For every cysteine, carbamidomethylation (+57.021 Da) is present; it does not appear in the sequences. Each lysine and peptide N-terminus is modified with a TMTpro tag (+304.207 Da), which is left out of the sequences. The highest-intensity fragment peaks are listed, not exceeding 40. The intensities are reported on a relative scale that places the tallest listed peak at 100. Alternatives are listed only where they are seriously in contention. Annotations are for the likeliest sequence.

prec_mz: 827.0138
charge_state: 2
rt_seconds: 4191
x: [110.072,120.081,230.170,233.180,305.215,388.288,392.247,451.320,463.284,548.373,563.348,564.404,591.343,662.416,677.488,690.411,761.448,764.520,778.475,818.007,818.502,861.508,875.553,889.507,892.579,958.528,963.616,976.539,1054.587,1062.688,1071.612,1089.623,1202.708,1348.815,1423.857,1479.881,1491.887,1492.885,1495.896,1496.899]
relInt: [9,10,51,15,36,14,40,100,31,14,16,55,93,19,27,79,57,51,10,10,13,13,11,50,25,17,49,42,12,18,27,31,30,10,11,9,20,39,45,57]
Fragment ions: 305.215 -> tag ion, 392.247 -> b1, 451.320 -> y1, 463.284 -> b2, 563.348 -> a3, 564.404 -> y2, 591.343 -> b3, 662.416 -> a4, 677.488 -> y3, 690.411 -> b4, 761.448 -> b5, 764.520 -> y4, 818.007 -> prec-H2O++, 818.502 -> prec-NH3++, 861.508 -> a6, 875.553 -> y5-NH3, 889.507 -> b6, 892.579 -> y5, 958.528 -> b7-H2O, 963.616 -> y6, 976.539 -> b7, 1062.688 -> y7, 1071.612 -> b8-H2O, 1089.623 -> b8, 1202.708 -> b9
Best candidate: SAQVAQSLLK (confidence 99%)
Mods: only the fixed ones
Monoisotopic mass: 1652.0118 Da
Precursor mass error: +0.8 ppm
Intensity explained: 74%
Species: Homo sapiens
Stretches of unproven order: none

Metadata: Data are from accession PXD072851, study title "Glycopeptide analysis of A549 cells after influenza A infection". Experimental condition: organism: Homo sapiens; influenza A virus; strain: A549; material: cells; fraction: F14. Cleavage enzyme: trypsin. The technique used to fragment the peptides was HCD.